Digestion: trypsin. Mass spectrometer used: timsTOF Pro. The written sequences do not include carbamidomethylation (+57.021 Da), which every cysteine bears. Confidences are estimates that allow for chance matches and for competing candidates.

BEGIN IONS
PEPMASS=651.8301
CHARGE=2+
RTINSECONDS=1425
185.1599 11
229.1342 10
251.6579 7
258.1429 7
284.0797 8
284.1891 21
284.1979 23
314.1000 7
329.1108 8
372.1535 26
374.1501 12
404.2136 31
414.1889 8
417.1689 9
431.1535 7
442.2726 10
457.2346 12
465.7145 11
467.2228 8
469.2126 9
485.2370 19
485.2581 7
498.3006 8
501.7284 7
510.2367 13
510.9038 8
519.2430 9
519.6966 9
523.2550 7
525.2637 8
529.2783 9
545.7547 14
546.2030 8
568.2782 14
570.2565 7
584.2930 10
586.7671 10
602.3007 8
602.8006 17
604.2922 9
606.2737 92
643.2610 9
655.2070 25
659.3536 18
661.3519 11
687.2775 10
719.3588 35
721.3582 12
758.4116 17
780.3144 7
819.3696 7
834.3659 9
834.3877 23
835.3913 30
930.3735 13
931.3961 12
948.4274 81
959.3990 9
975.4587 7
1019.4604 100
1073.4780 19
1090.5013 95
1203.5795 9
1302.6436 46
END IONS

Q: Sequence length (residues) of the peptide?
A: Its length is 13 residues.

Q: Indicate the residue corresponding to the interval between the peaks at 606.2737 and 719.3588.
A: Subtraction gives 113.0851, which matches the residue mass of leucine or isoleucine (L/I) (113.0841).

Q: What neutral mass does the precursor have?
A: 1301.646 Da. Working: subtract the proton mass 1.00728 from the m/z, then multiply by 2.

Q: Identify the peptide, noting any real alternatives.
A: VIAANDLSDGAEK
How sure: secure

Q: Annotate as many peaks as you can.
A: 404.2136 y(4) | 519.2430 y(5) | 606.2737 y(6) | 719.3588 y(7) | 834.3877 y(8) | 948.4274 y(9) | 1019.4604 y(10) | 510.2367 y(10)++ | 1090.5013 y(11) | 545.7547 y(11)++ | 1203.5795 y(12) | 602.3007 y(12)++ | 284.1979 b(3) | 258.1429 y(2)-H2O | 931.3961 y(9)-NH3 | 465.7145 y(9)-H2O++ | 501.7284 y(10)-NH3++ | 1073.4780 y(11)-NH3 | 372.1535 int AAND

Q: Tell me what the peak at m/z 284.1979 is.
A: Peak m/z 284.1979 -> b(3): the first 3 residues (VIA), charge 1+.

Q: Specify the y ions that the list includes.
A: y4, y5, y6, y7, y8, y9, y10, y11 and y12.

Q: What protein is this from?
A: Succinate--CoA ligase [ADP-forming] subunit beta (sucC, B8GYZ1), residues 378 to 390.

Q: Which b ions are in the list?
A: b3.